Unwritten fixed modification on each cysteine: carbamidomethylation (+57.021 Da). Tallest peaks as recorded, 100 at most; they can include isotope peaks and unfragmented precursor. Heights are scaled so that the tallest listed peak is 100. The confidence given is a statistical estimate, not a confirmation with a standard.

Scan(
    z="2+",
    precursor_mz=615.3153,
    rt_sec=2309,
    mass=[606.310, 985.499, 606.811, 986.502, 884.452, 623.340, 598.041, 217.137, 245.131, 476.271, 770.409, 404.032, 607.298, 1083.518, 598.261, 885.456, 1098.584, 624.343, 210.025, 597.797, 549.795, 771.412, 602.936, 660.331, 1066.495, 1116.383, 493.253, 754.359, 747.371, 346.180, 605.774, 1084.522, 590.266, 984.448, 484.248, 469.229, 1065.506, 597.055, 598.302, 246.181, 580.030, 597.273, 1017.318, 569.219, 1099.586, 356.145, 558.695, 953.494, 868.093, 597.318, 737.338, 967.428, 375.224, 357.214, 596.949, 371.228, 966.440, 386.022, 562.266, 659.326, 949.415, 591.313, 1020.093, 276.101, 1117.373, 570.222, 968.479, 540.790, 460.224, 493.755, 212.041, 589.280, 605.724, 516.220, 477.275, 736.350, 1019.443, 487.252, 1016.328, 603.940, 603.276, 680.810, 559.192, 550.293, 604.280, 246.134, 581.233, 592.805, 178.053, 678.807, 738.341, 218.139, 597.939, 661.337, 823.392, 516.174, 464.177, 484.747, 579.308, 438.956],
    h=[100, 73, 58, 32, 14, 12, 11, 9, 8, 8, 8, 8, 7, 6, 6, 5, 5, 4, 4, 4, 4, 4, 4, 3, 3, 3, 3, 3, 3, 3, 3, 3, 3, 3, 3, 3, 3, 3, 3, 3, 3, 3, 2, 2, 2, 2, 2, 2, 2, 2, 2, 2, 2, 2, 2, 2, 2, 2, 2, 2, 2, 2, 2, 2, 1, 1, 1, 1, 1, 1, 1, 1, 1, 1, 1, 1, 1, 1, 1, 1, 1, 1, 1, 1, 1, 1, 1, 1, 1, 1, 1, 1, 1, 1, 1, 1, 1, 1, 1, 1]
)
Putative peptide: MLTNFFTEVK 99%
Modifications: none | Formula: C57H88N12O16S | Theoretical neutral mass: 1228.6162 Da | Precursor error: -0.1 ppm | Matched intensity: 76% | Bonds covered: 9 of 9 | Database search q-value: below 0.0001 | Precursor neutral mass: 1228.616 Da
What each peak is:
* 606.310 = parent-18^2
* 985.499 = y8
* 606.811 = parent-18^2 iso1
* 986.502 = y8 iso1
* 884.452 = y7
* 623.340 = y5
* 217.137 = a2
* 245.131 = b2
* 476.271 = y4
* 770.409 = y6
* 1083.518 = b9
* 885.456 = y7 iso1
* 1098.584 = y9
* 624.343 = y5 iso1
* 549.795 = y9^2
* 771.412 = y6 iso1
* 1066.495 = b9-17
* 493.253 = y8^2
* 754.359 = b6
* 346.180 = b3
* 1084.522 = b9 iso1
* 590.266 = b5-17
* 984.448 = b8
* 484.248 = y8-18^2
* 1065.506 = b9-18
* 246.181 = y2
* 1099.586 = y9 iso1
* 737.338 = b6-17
* 967.428 = b8-17
* 375.224 = y3
* 357.214 = y3-18
* 966.440 = b8-18
* 968.479 = y8-17
* 540.790 = y9-18^2
* 460.224 = b4
* 493.755 = y8^2 iso1
* 589.280 = b5-18
* 477.275 = y4 iso1
* 736.350 = b6-18
* 550.293 = y9^2 iso1
* 246.134 = b2 iso1
* 738.341 = b6-17 iso1
* 218.139 = a2 iso1
* 484.747 = y8-18^2 iso1

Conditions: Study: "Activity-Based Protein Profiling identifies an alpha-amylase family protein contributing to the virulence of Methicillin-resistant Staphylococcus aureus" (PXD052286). The sample derives from Staphylococcus aureus. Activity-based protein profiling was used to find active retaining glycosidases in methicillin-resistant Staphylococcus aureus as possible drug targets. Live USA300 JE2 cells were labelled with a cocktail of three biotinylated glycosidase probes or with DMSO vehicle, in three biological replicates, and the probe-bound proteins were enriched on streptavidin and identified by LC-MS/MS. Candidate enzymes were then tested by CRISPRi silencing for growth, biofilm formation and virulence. The sample: strain: USA300 JE2; material: cells; medium: tryptic soy agar with 100 mM MgCl2; time: 24 h growth; extract: streptavidin enrichment of probe-labelled proteins. Peptides were produced with trypsin as the protease. Peptides were fragmented with CID and the spectra were recorded on LTQ Orbitrap.